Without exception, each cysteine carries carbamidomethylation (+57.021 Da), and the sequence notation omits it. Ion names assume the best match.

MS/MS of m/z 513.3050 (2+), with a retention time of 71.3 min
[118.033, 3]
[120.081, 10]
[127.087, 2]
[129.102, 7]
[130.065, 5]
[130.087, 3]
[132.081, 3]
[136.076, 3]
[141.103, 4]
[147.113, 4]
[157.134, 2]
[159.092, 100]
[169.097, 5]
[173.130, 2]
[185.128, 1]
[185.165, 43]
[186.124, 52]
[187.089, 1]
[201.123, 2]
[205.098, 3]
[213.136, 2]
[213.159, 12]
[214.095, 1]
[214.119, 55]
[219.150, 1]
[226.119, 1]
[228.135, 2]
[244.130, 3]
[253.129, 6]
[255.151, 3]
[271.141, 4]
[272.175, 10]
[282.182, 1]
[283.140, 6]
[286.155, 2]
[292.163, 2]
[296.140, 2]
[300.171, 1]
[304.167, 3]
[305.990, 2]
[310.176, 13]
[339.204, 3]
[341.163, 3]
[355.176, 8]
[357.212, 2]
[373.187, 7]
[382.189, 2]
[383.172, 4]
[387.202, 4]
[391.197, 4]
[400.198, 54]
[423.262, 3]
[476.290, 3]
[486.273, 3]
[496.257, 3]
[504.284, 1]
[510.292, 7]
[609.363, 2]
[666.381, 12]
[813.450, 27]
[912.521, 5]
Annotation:
* 120.081 = imm. F
* 129.102 = y1-H2O
* 130.087 = y1-NH3
* 136.076 = imm. Y
* 147.113 = y1
* 185.165 = a2
* 213.159 = b2
* 226.119 = int. GVS-H2O
* 244.130 = int. GVS
* 292.163 = y2-H2O
* 304.167 = int. VFG
* 310.176 = y2
* 357.212 = int. GVSI
* 391.197 = int. FGVS
* 423.262 = y3
* 510.292 = y4
* 609.363 = y5
* 666.381 = y6
* 813.450 = y7
* 912.521 = y8
Proposed peptides:
1. IVFGVSIYK: high, 99%
Modifications: none | Chemical formula: C51H80N10O12 | Share of listed intensity explained: 30% | Bonds covered: 8 of 8 | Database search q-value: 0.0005 | Source protein: Tellurium resistance protein terD4 (terD4, Q187A9) | Protein positions: 105-113 | Order not shown by the fragments: none

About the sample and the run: The specimen is from Clostridioides difficile 630. The protease here was trypsin. Spectra were acquired by HCD fragmentation; the instrument was Q Exactive HF.